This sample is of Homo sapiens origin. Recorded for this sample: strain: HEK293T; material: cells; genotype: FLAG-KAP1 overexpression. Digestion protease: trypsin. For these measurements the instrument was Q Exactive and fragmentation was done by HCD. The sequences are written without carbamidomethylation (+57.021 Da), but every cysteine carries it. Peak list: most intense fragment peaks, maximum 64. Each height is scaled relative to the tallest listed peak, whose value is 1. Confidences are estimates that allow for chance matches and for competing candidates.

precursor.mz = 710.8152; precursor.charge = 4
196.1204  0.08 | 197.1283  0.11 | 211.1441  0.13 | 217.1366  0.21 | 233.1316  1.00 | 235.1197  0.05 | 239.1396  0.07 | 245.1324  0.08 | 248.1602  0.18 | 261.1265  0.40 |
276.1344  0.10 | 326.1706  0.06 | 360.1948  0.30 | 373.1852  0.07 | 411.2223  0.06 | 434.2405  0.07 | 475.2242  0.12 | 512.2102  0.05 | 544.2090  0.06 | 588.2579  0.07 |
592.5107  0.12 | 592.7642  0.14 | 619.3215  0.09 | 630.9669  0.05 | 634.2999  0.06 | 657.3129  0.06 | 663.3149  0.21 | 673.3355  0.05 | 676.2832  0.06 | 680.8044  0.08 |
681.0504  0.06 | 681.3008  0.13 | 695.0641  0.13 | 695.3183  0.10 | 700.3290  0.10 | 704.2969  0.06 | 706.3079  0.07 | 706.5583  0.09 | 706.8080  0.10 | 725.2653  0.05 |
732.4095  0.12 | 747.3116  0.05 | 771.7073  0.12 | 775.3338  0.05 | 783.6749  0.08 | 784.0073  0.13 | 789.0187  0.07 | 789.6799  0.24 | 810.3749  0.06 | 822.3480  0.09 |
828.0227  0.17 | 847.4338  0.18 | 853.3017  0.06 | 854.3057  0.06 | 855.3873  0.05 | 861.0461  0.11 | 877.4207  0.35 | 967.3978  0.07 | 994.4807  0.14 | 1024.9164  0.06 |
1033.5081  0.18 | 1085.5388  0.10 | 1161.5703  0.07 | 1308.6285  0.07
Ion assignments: 248.1602 (y2); 434.2405 (y3); 619.3215 (y5); 732.4095 (y6); 847.4338 (y7); 1033.5081 (y8); 1161.5703 (y9); 1308.6285 (y10); 877.4207 (y14^2+); 630.9669 (y15^3+); 994.4807 (y16^2+); 663.3149 (y16^3+); 261.1265 (b2); 360.1948 (b3); 475.2242 (b4); 853.3017 (b7); 544.2090 (b9^2+); 197.1283 (b2-CH4SO); 411.2223 (b4-CH4SO); 233.1316 (a2); 706.3079 (prec-H2O^4+); 706.5583 (prec-NH3^4+); 235.1197 (internal PH); 276.1344 (internal FQ); 706.8080 (prec-NH3^4+ isotope); 854.3057 (b7 isotope)
Proposed peptide: M(+15.99)IVDPVEPHGEMKFQWDLNAWTK + an iron(III) ion in place of three protons (+52.911 Da) (site open) [90%]
From protein: Transcription intermediary factor 1-beta (TRIM28, Q13263)
Location: 378-400
Species: Homo sapiens